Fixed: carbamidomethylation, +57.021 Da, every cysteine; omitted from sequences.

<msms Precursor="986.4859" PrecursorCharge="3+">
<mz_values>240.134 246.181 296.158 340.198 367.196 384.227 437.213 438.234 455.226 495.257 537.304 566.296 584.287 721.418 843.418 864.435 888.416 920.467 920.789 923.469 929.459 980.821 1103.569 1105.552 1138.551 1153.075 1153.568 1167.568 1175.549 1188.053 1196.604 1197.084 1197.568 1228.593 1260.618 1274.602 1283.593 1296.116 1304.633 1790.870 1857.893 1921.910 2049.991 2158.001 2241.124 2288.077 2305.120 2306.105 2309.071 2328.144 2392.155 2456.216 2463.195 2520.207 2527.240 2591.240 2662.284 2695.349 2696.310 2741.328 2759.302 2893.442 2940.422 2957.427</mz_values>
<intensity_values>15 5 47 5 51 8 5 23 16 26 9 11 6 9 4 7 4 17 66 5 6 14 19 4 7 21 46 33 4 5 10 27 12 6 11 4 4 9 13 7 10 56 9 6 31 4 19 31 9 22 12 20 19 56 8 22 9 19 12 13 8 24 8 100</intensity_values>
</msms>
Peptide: (+27.99)-VAPAAGASPSAKPQYTQHPM(+15.99)SDAIGSFVK [90%]
Modifications: formylation on the N-terminus and oxidation on M20
Monoisotopic mass: 2956.4389 Da
Mass error: -1.0 ppm
Matched intensity: 78%
Cleavages seen: 15 of 28
From protein: Nucleoporin POM33 (SMACR_00774, A0A8S8ZVA8)
Protein positions: 147-175
Measured neutral mass: 2956.436 Da
Order taken from the database: V1-A2, P9-A11, P13-Q17, P19-M20, S21-D22, A23-I24, G25-F27, V28-K29
Peak annotations: precursor 2957.427 | y17 1921.910 | y24 2520.207 | b4 367.196 | b3 296.158 | y21^2 M+1 1153.568 | y11 1167.568 | y21-64 2241.124 | y21 M+1 2306.105 | b6 495.257 | b5 438.234 | y25 2591.240 | y22-64 2328.144 | y21^2 1153.075 | y24-64 2456.216 | y27-64 2695.349 | y23 2463.195 | y21 2305.120 | y11-64 1103.569 | internal-PAAGAS 455.226 | internal-APA 240.134 | precursor-17^3 980.821 | y27-18 2741.328 | y12 1304.633 | y22 2392.155 | y24^2 1260.618 | b7 566.296 | y22^2 1196.604 | y26 2662.284 | y7 721.418 | y25^2 1296.116 | y5 537.304 | y18 2049.991 | y25-64 2527.240 | y27 2759.302 | b18 1790.870 | y11^2 584.287 | y22-17^2 1188.053 | y9 923.469 | y2 246.181 | b26-17^2 1274.602 | y21-17 2288.077

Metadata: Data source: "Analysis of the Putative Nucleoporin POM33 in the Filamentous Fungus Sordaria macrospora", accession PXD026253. Sampled organism(s): Sordaria macrospora. Experimental condition: material: mycelium; medium: biomalt maize medium (BMM), liquid; time: 3 days growth; extract: anti-TagRFP-T pulldown, in-gel tryptic digest. The proteins had been digested by trypsin. MS used: Q Exactive HF. Multiply charged fragments may be listed at their singly charged m/z, since the data were charge-deconvoluted.